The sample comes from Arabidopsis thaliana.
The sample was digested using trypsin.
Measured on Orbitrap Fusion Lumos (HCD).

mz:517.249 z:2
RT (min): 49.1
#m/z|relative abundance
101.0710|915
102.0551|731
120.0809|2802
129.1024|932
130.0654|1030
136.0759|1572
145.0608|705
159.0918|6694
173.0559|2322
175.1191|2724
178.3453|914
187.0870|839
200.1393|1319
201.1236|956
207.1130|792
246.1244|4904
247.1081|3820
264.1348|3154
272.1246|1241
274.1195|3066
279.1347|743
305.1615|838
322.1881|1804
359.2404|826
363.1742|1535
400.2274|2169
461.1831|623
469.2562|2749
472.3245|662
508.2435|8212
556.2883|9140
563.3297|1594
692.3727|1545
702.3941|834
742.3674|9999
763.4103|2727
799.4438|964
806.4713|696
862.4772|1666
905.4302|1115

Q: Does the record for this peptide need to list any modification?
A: None.

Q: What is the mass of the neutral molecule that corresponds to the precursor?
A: M = (m/z − 1.00728) × 2 = 1032.483 Da.

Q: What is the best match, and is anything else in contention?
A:
- QYWSFFR (confidence 0.99)

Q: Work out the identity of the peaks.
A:
| m/z | ion |
|---|---|
| 101.0710 | a1 |
| 120.0809 | F immonium |
| 136.0759 | Y immonium |
| 159.0918 | W immonium |
| 175.1191 | y1 |
| 264.1348 | a2 |
| 274.1195 | b2-H2O |
| 305.1615 | y2-NH3 |
| 322.1881 | y2 |
| 363.1742 | y5-NH3++ |
| 461.1831 | b3-NH3 |
| 469.2562 | y3 |
| 508.2435 | prec-H2O++ |
| 556.2883 | y4 |
| 742.3674 | y5 |
| 905.4302 | y6 |

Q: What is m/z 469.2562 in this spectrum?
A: Ion: y3. m/z: 469.2562. Corresponds to the last 3 residues (FFR), charge 1+.

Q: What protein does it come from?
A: 24-methylenesterol C-methyltransferase 2 (SMT2, Q39227), residues 53 to 59; number of other genes with the same peptide: 2.